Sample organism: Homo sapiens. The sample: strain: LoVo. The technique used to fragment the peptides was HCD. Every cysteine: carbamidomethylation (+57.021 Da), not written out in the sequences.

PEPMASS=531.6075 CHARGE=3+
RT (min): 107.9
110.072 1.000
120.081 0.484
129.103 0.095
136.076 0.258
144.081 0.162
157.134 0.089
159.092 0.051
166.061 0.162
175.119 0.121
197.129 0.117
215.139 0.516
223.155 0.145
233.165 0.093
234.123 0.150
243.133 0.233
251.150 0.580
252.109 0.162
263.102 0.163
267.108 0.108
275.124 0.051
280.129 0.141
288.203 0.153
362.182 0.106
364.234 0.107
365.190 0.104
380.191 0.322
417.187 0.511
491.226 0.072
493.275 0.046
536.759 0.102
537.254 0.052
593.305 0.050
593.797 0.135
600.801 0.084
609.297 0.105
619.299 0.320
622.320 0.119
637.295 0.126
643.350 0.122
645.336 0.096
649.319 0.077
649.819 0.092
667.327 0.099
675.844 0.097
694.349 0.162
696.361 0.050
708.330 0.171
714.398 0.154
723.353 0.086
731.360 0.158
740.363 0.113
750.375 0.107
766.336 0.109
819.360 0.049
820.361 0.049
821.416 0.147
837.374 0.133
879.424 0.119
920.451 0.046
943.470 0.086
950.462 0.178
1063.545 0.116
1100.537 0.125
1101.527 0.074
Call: IEIHEQEAILHNF [0.99]
Monoisotopic mass: 1591.7995 Da
Precursor error: +0.8 ppm
Backbone bonds with an ion: 11 of 12
Protein match: Proliferation marker protein Ki-67 (MKI67, P46013)
Protein positions: 51-63
Observed mass: 1591.801 Da
Order not shown by the fragments: N12-F13
Assignments:
- Imm-H, 110.072
- Imm-F, 120.081
- a2, 215.139
- internal IH-28, 223.155
- b2, 243.133
- internal IH, 251.150
- internal HN, 252.109
- y2-17, 263.102
- internal HE, 267.108
- y2, 280.129
- internal EIH-18, 362.182
- internal ILH, 364.234
- internal LHN, 365.190
- internal EIH, 380.191
- y3, 417.187
- b4, 493.275
- y10^2, 619.299
- b5, 622.320
- y5, 643.350
- y11-17^2, 667.327
- y11^2, 675.844
- y6, 714.398
- y12-18^2, 731.360
- y12^2, 740.363
- b6, 750.375
- b7, 879.424
- b8, 950.462
- b9, 1063.545
- y9, 1100.537